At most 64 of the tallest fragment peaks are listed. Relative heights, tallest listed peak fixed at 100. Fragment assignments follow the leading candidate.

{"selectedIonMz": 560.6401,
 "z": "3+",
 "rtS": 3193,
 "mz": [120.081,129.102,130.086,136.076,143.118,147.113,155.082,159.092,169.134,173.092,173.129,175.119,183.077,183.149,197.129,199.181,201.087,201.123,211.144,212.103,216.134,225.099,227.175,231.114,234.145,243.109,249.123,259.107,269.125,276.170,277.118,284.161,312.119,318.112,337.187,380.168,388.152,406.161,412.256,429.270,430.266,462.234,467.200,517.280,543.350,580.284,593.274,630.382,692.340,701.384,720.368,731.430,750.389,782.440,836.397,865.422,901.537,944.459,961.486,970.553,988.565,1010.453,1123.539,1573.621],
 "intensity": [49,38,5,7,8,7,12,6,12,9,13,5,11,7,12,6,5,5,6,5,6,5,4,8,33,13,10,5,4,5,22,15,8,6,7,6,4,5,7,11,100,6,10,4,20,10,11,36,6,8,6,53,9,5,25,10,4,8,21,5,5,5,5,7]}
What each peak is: y1 +K = 147.113, y2 +S = 234.145, y4 +PV = 430.266, y5 +L = 543.350, y6 +S = 630.382, y7 +T = 731.430, y9 +GL = 901.537, y10 +S = 988.565, b2 +FK = 276.170, b4 +AD = 462.234, b5 +M = 593.274, b6 +V = 692.340, b8 +SG = 836.397, y1-H2O = 129.102, y1-NH3 = 130.086, y2-H2O = 216.134, y4-H2O = 412.256, y10-H2O = 970.553, int PV-CO = 169.134, int SL-CO = 173.129, int LP-CO = 183.149, int PV = 197.129, int SL = 201.123, int LP = 211.144, int PVS = 284.161, int ADM = 318.112, Imm-F = 120.081
ID: FKADMVSGLTSLPVSK [99%]
Monoisotopic mass: 1678.8964 Da; Mass error: +1.2 ppm; Matched intensity: 63%; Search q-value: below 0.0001; From protein: Titin (A0A5K4F423); Taxon: Schistosoma mansoni; Neutral mass: 1678.898 Da

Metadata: The sample originates from Schistosoma mansoni. Sample conditions: material: esophageal fragment; time: adult, 45 days after mouse infection. Digestion of the proteins employed trypsin.